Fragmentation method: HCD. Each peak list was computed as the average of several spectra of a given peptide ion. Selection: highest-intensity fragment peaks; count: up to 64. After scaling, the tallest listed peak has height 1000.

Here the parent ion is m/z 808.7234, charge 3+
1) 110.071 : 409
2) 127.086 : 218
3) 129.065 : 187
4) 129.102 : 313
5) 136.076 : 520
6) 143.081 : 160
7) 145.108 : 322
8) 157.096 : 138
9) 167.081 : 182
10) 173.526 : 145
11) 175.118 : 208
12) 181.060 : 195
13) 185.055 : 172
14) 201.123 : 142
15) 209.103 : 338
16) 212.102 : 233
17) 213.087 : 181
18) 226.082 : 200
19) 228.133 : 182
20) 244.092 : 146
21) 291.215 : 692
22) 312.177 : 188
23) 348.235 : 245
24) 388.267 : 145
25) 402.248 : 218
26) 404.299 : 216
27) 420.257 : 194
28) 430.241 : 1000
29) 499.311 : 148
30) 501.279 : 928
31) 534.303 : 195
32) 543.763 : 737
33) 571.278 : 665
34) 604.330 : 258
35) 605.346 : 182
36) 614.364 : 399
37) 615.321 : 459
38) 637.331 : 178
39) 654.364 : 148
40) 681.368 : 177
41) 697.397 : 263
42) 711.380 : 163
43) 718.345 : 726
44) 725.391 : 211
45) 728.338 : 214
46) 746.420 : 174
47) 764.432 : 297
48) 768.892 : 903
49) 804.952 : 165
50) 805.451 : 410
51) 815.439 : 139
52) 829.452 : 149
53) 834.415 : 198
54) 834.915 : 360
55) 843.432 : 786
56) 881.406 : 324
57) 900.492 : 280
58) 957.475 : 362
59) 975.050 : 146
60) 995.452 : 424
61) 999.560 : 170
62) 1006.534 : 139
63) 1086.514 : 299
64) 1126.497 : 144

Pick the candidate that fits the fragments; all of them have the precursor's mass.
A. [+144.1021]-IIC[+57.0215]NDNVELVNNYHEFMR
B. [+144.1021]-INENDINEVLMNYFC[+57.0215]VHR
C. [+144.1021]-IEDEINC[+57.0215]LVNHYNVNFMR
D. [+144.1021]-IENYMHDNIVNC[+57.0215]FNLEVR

B

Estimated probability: 0.99
Peak annotations:
* 110.071 = immonium H
* 136.076 = immonium Y
* 145.108 = cleaved tag
* 175.118 = y1
* 312.177 = y2
* 501.279 = b3
* 571.278 = y4
* 615.321 = b4
* 718.345 = y5
* 815.439 = a6
* 843.432 = b6
* 881.406 = y6
* 957.475 = b7
* 995.452 = y7
* 1086.514 = b8
* 1126.497 = y8